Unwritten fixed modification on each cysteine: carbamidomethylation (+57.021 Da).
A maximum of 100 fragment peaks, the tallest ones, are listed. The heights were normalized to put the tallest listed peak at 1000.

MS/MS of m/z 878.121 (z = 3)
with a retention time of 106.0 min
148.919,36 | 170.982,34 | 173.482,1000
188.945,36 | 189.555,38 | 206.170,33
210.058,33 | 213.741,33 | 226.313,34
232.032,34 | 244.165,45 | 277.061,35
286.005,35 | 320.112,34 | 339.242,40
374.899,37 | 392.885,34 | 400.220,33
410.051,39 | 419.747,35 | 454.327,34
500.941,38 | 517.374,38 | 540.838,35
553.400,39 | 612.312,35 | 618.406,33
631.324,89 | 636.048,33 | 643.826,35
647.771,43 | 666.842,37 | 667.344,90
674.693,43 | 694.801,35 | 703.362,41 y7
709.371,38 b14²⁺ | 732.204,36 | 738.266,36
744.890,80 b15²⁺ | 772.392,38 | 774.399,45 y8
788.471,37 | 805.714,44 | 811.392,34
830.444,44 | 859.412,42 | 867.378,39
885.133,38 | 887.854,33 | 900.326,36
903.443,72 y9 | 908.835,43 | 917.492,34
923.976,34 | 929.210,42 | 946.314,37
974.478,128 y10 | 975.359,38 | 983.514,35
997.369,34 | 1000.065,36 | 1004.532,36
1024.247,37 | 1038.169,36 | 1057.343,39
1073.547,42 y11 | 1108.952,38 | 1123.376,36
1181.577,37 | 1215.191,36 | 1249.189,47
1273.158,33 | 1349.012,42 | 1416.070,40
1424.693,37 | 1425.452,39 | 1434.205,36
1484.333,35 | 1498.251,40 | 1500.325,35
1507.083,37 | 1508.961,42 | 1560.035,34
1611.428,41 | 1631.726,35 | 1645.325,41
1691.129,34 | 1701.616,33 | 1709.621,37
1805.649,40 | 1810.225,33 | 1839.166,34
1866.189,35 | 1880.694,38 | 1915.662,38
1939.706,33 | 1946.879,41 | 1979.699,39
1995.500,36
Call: LNPEAGPLKPEEAAAAVAEAEADVAAK - 90%
Elemental formula: C114H186N30O41; Explained intensity: 9%; Bonds covered: 7 of 26; Protein: Maltose O-acetyltransferase (CHLRE_10g454150v5, A0A2K3DBE2); Position in protein: 132-158; Species: Chlamydomonas reinhardtii; Measured neutral mass: 2631.341 Da; Order not shown by the fragments: L1-A14, E21-K27

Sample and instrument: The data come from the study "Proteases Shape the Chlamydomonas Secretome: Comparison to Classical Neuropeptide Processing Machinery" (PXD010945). This one is from Chlamydomonas reinhardtii. Sample details: material: soluble secretome of mating gametes; extract: SDS-PAGE gel slice, tryptic digest. Digest: trypsin. Recorded with HCD fragmentation (instrument: Orbitrap Fusion).